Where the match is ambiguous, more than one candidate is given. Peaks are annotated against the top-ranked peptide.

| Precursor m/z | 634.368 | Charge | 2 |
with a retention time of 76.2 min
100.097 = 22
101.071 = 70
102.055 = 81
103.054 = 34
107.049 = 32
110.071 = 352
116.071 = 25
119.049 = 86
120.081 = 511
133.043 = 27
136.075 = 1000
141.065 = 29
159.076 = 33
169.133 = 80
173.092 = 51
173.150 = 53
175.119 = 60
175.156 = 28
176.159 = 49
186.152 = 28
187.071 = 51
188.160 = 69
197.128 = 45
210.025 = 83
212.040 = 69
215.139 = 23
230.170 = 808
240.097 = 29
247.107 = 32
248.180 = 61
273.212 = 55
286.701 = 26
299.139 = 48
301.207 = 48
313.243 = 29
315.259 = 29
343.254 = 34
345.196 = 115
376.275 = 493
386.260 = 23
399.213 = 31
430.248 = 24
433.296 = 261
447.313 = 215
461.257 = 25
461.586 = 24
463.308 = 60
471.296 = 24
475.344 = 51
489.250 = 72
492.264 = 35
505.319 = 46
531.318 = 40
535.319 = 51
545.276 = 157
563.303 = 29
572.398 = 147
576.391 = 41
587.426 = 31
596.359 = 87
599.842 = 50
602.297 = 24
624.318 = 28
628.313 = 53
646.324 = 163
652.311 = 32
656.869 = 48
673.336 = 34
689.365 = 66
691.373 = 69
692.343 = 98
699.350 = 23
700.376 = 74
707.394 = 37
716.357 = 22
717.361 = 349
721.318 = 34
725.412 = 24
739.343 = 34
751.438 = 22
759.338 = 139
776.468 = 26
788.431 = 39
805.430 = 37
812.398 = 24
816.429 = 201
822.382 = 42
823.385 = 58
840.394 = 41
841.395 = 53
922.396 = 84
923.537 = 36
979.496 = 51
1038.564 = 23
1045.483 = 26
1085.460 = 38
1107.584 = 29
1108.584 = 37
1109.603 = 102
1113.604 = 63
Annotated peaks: 102.055 (imm(E)), 120.081 (imm(F)), 230.170 (cleaved tag), 345.196 (b1), 376.275 (y1), 463.308 (y2), 492.264 (b2), 563.303 (b3), 576.391 (y3), 692.343 (b4), 776.468 (y5), 805.430 (b5), 923.537 (y6)
Ranked matches: {"[+229.1629]-DFAEISK[+229.1629]": "possible, 55%", "something else": "possible, 45%"}
Neutral mass: 1266.721 Da

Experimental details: The sample material stems from Canis lupus familiaris. Cerebrospinal fluid proteomes of healthy dogs, dogs with idiopathic epilepsy with or without antiepileptic medication, and dogs with seizures due to structural brain abnormalities were compared. Individual samples were TMT-labelled and multiplexed with a pooled internal standard. CSF proteins (35 µg) reduced, alkylated, acetone-precipitated, trypsin-digested, TMT sixplex labelled with pooled internal standard; nanoLC on 50 cm PepMap C18, 120 min gradient, Q Exactive Plus positive mode DDA Top8 with HCD. Sample details: material: cerebrospinal fluid. The proteins were cleaved with trypsin. Acquisition instrument: Q Exactive Plus.